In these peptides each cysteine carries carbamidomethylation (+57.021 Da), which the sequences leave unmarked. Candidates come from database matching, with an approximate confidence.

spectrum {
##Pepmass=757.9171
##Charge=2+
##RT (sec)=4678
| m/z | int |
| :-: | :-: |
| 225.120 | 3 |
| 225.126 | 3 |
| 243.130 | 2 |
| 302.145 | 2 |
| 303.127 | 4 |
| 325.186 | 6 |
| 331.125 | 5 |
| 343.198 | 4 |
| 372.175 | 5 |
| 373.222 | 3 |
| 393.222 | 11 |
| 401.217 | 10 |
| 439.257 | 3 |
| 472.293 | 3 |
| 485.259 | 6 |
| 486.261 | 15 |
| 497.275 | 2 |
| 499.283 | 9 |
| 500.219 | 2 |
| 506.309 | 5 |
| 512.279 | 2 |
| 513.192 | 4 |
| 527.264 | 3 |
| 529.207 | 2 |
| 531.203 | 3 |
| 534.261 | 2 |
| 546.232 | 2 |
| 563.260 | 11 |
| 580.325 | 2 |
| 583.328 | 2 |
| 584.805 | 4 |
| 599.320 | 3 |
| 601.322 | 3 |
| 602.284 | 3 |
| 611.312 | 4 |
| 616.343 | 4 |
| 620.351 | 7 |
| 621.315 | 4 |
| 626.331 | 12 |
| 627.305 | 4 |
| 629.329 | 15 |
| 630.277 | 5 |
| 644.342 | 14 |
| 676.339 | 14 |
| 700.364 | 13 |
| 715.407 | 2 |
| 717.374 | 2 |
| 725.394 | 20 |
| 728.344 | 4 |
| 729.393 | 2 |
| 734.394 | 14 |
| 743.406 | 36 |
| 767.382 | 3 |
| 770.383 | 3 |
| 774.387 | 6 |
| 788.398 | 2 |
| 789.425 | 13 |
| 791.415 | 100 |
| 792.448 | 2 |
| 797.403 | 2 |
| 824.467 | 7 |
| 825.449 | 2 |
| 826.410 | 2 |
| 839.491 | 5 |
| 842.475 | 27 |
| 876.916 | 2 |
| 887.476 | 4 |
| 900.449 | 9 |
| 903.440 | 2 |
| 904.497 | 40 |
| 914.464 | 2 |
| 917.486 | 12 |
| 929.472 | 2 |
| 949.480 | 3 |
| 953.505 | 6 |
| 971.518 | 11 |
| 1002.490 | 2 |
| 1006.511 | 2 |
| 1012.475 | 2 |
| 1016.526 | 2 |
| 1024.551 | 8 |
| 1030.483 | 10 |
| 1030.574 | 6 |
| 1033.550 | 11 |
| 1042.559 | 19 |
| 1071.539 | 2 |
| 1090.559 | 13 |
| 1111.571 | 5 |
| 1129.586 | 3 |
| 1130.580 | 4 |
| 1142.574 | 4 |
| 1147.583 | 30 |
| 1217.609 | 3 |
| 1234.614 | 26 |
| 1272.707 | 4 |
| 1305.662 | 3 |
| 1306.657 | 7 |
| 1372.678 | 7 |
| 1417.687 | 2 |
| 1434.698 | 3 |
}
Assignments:
* 225.120 = b2-H2O
* 243.130 = b2
* 372.175 = b3
* 485.259 = b4
* 546.232 = y4-NH3
* 563.260 = y4
* 580.325 = b5-H2O
* 676.339 = y5
* 789.425 = y6
* 839.491 = b7
* 900.449 = y7-NH3
* 917.486 = y7
* 1030.574 = y8
* 1272.707 = y10
Call: EIEILQLICQQK
Reliability: 90%
Modifications: only the fixed ones | Monoisotopic mass: 1513.8174 Da | Precursor mass error: +1.5 ppm | Bonds covered: 7 of 11 | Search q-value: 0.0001 | Species: Flavobacterium johnsoniae | Measured neutral mass: 1513.820 Da | Residues the ladder does not order: E1-I2, C9-K12

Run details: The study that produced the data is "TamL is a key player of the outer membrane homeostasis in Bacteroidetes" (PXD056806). This sample is of Flavobacterium johnsoniae origin. Sample conditions: medium: CYE medium. Enzymatic digestion was performed using trypsin. For these measurements the instrument was timsTOF Pro.